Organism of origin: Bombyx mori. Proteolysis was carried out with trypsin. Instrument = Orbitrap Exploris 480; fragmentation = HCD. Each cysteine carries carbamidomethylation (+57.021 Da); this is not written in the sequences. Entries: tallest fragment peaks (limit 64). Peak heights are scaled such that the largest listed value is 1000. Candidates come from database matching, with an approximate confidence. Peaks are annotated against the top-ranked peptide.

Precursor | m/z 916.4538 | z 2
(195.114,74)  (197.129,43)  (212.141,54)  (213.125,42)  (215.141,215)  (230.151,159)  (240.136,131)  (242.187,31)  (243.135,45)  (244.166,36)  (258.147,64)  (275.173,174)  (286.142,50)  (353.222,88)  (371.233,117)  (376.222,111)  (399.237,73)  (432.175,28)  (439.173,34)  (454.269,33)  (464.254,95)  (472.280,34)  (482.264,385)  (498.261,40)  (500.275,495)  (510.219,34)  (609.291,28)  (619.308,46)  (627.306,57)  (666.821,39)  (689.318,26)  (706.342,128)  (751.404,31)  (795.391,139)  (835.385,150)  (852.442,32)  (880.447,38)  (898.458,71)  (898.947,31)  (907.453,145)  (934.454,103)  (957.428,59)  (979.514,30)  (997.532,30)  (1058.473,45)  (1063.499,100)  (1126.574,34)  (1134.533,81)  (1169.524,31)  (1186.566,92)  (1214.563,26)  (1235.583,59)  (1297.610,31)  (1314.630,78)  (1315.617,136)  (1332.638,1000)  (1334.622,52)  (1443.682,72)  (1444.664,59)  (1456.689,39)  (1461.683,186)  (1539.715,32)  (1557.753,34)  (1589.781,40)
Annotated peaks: 275.173 -> y2 +KQ, 376.222 -> y3 +T, 619.308 -> y5 +NE, 706.342 -> y6 +S, 835.385 -> y7 +E, 934.454 -> y8 +V, 1063.499 -> y9 +E, 1134.533 -> y10 +A, 1235.583 -> y11 +T, 1332.638 -> y12 +P, 666.821 -> y12++, 1461.683 -> y13 +E, 1589.781 -> y14 +K, 795.391 -> y14++, 243.135 -> b2 +EI, 371.233 -> b3 +K, 500.275 -> b4 +E, 898.458 -> b8, 997.532 -> b9 +V, 1126.574 -> b10 +E, 1456.689 -> b13 +SNE, 1557.753 -> b14 +T, 258.147 -> y2-NH3, 689.318 -> y6-NH3, 609.291 -> y11-H2O++, 1314.630 -> y12-H2O, 1315.617 -> y12-NH3, 1443.682 -> y13-H2O, 1444.664 -> y13-NH3, 353.222 -> b3-H2O, 482.264 -> b4-H2O, 751.404 -> b7-H2O, 880.447 -> b8-H2O, 979.514 -> b9-H2O, 1539.715 -> b14-H2O, 215.141 -> a2, 472.280 -> a4, 907.453 -> precursor-H2O++, 212.141 -> internal-TK-H2O, 230.151 -> internal-TK, 242.187 -> internal-IK, 432.175 -> internal-SNET, 498.261 -> internal-PTAEV, 627.306 -> internal-PTAEVE
Sequence: EIKEPTAEVESNETKQ (99%)
Molecular formula: C76H126N20O32 | Monoisotopic mass: 1830.8847 Da | Intensity explained: 83% | Bonds covered: 12 of 15 | Protein's organism: Bombyx mori